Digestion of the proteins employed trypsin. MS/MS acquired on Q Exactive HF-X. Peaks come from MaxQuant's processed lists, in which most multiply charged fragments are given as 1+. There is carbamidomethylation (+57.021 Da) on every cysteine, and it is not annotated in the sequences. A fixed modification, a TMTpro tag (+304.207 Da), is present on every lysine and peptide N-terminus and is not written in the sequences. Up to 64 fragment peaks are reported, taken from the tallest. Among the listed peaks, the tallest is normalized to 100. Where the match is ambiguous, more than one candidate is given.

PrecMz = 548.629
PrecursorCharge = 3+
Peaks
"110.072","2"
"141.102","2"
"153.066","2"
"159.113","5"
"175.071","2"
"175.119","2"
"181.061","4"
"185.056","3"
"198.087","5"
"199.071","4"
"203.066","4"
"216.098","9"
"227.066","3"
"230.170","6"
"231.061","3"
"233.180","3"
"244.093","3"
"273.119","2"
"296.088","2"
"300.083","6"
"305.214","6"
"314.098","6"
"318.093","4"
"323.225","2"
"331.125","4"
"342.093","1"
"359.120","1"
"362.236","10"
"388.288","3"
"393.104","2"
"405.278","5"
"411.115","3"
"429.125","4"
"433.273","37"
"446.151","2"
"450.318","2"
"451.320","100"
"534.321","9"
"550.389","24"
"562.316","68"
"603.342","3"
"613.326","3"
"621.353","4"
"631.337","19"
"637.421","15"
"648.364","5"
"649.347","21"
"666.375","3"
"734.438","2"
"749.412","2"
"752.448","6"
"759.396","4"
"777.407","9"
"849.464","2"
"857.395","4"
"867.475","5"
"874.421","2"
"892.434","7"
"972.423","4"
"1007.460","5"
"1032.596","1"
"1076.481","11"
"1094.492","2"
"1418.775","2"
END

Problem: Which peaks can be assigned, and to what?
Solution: 451.320 -> y1 | 562.316 -> b3 | 433.273 -> b2 | 550.389 -> y2 | 649.347 -> b4 | 631.337 -> b4-H2O | 637.421 -> y3 | 1076.481 -> b8-H2O | 362.236 -> b1 | 534.321 -> a3 | 777.407 -> b5 | 216.098 -> internal SQ | 892.434 -> b6 | 752.448 -> y4 | 305.214 -> cleaved tag | 300.083 -> internal DDS-H2O | 867.475 -> y5 | 1007.460 -> b7 | 405.278 -> a2 | 198.087 -> internal SQ-H2O | 759.396 -> b5-H2O | 203.066 -> internal DS | 621.353 -> a4 | 331.125 -> internal SQD | 318.093 -> internal DDS | 231.061 -> internal DD | 185.056 -> internal DS-H2O | 244.093 -> internal QD | 1094.492 -> b8 | 749.412 -> a5 | 446.151 -> internal SQDD | 849.464 -> y5-H2O | 734.438 -> y4-H2O | 874.421 -> b6-H2O | 175.071 -> internal DS-CO | 359.120 -> internal QDD

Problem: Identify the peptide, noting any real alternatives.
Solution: GAESQDDSVK, probability 99%

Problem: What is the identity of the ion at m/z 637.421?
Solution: The ion observed at m/z 637.421 is y3. It represents the last 3 residues (SVK), charge 1+.